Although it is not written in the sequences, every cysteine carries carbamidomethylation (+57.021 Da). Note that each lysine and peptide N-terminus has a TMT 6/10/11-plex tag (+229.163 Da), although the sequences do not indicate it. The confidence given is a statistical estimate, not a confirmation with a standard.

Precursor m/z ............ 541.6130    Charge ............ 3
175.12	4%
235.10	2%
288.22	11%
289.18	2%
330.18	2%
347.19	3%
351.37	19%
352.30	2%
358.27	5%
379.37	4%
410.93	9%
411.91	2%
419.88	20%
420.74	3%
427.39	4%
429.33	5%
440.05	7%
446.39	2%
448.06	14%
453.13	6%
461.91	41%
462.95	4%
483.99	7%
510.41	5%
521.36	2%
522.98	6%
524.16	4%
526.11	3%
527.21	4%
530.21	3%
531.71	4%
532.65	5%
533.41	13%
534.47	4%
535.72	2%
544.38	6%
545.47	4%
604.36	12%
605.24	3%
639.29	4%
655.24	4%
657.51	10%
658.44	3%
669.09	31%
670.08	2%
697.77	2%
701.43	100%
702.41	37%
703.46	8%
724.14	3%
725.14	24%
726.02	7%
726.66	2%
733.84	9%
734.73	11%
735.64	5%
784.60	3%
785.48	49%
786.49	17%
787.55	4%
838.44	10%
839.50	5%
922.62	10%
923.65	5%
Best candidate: QADLQHPAWGDR (confidence 0.99)
Modifications: only the fixed ones
Elemental formula: C68[13C]4H108N21[15N]O21
Calculated mass: 1621.8164 Da
Precursor error: +0.5 ppm
Intensity explained: 68%
Neutral mass: 1621.817 Da
Fragment assignments:
701.43,y6
785.48,b5
461.91,b6(2+)
702.41,y6+i
725.14,b11(2+)
419.88,y7(2+)
351.37,y6(2+)
786.49,b5+i
533.41,y4
604.36,y5
657.51,b4
838.44,y7
922.62,b6
410.93,y7-18(2+)
483.99,y8(2+)
544.38,b3
429.33,b2
510.41,b7(2+)
839.50,y7+i
923.65,b6+i
358.27,b1
175.12,y1
534.47,y4+i
605.24,y5+i
347.19,y3

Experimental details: Sample: Synechococcus elongatus PCC 7942 = FACHB-805. The proteins were cleaved with trypsin. Fragment spectra were generated by CID and measured on Orbitrap Fusion Lumos. MS2 resolution: low (0.5 m/z tolerance).